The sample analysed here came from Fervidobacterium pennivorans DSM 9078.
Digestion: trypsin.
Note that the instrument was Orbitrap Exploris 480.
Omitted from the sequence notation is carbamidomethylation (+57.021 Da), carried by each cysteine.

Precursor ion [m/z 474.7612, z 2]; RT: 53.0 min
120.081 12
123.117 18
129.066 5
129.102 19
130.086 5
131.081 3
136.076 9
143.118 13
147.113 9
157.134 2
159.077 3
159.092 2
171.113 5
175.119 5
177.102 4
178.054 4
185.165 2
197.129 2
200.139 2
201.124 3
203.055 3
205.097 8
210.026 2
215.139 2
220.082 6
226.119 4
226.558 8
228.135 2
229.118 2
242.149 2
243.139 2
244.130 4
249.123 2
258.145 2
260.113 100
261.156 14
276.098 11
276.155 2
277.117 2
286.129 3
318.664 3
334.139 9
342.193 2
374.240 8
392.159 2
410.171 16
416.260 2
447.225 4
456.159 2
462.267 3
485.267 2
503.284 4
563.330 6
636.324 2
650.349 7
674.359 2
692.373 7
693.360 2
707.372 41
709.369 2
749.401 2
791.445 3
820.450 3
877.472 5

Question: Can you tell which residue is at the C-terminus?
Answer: Lysine, K.

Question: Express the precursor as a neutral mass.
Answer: First m/z − 1.00728, then × 2: 947.508 Da.

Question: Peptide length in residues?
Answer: Residues: 9.

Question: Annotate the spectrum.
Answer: [(147.11, "y(1)"), (261.16, "y(2)"), (374.24, "y(3)"), (503.28, "y(4)"), (650.35, "y(5)"), (707.37, "y(6)"), (820.45, "y(7)"), (877.47, "y(8)"), (129.07, "b(2)"), (242.15, "b(3)"), (129.10, "y(1)-H2O"), (130.09, "y(1)-NH3"), (244.13, "y(2)-NH3"), (485.27, "y(4)-H2O"), (243.14, "y(4)-H2O++"), (228.14, "internal GIG"), (334.14, "internal GFE"), (447.23, "internal IGFE"), (120.08, "Imm-F")]

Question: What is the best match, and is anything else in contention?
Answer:
  AGIGFELNK - 0.99
Probable co-eluting peptide: SAVEFAIGR, 2+, precursor 475.26. Ions: b(2) 159.08, y(1) 175.12, b(3) 258.15, y(4) 416.26, y(5) 563.33, y(6) 692.37, y(7) 791.45